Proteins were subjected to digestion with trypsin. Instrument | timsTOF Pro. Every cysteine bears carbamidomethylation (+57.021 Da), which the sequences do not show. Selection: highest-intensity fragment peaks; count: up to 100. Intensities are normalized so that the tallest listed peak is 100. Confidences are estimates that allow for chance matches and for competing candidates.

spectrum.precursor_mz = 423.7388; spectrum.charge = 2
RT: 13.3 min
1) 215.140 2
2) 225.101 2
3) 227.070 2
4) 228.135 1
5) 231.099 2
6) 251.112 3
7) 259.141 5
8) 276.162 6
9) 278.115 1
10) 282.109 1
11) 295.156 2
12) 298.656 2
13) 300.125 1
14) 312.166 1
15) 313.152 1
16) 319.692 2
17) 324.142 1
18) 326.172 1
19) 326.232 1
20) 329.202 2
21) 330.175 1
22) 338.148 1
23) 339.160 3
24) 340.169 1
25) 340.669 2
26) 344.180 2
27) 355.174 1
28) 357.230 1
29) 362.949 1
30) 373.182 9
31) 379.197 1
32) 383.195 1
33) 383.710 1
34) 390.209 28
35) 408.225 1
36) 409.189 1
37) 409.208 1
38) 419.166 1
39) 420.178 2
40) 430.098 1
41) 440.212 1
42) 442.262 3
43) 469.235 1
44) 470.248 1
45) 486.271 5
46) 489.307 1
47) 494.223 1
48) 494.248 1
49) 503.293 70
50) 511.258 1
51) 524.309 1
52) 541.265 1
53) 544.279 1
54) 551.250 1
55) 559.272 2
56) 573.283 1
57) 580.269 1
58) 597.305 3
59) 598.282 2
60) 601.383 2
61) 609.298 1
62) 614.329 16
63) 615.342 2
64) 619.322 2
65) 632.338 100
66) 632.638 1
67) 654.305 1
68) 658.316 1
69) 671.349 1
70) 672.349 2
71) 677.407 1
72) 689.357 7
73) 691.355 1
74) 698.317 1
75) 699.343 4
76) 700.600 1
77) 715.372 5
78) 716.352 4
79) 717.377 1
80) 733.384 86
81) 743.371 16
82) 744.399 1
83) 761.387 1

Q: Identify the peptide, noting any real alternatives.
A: LTEINTR
Confidence: confident, 99%

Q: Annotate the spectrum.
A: {"b2": 215.140, "internal-IN": 228.135, "internal-TE": 231.099, "y2-NH3": 259.141, "y2": 276.162, "b3-H2O": 326.172, "b3": 344.180, "y3-NH3": 373.182, "y3": 390.209, "y4-NH3": 486.271, "y4": 503.293, "y5-H2O": 614.329, "y5": 632.338, "b6": 672.349, "y6-H2O": 715.372, "y6-NH3": 716.352, "y6": 733.384}

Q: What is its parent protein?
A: Membrane protein (BruAb1_1322, Q57CH8), residues 128 to 134.

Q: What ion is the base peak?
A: What appears at m/z 632.338 is y5, namely the last 5 residues (EINTR), charge 1+.

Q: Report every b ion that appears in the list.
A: b2, b3 and b6.

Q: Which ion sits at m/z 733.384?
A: Peak m/z 733.384 -> y6: the last 6 residues (TEINTR), charge 1+.